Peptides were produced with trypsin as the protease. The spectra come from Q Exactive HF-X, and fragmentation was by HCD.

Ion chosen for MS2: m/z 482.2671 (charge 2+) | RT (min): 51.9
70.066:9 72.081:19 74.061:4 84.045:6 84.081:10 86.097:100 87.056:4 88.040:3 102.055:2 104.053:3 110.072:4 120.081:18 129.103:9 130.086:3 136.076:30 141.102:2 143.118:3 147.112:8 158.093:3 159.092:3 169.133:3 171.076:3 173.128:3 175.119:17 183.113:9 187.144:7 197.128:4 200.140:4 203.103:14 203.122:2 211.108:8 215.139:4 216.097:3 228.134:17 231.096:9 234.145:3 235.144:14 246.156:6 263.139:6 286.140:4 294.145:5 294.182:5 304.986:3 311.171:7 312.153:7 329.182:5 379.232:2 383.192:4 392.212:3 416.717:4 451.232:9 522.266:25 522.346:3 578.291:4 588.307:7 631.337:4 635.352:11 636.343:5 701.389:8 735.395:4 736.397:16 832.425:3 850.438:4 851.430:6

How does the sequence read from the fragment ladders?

For the precursor at m/z 482.2671 in charge state 2+, the neutral mass is 962.520 Da.

y series (read from the C-terminus; start 19.018, water plus a proton):
y1 175.119: +156.101 = R
y3 451.232: +276.113 = tentatively E + F, order unknown
y4 522.266: +71.034 = A
y5 635.352: +113.086 = L/I
y6 736.397: +101.045 = T
y7 850.438: +114.041 = N
Whole peptide (MH+) minus the last y ion: 113.09 = L/I

b ions: N-terminus first, starting mass one proton (1.007):
b2 228.134: +227.127 = tentatively A + R, or L/I + N, or Q + V, order unknown
b3 329.182: +101.048 = T

These singly charged ions give only part of the sequence: LNTLA(276.113 Da)R. Read L as L or I.

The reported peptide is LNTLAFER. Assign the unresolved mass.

276.113 = FE (calculated 276.111)
Calculated mass 962.519 Da; observed 962.520 Da.

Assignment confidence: 99%
Marked peaks: 74.061 = imm T | 84.045 = imm E-H2O | 86.097 = imm L/I | 87.056 = imm N | 102.055 = imm E | 120.081 = imm F | 158.093 = y1-NH3 | 175.119 = y1 | 187.144 = internal TL-CO | 197.128 = internal TL-H2O | 200.140 = a2 | 211.108 = b2-NH3 | 215.139 = internal TL | 216.097 = internal NT | 228.134 = b2 | 311.171 = b3-H2O | 312.153 = b3-NH3 | 329.182 = b3 | 416.717 = y7-H2O++ | 451.232 = y3 | 522.266 = y4 | 635.352 = y5 | 736.397 = y6 | 832.425 = y7-H2O | 850.438 = y7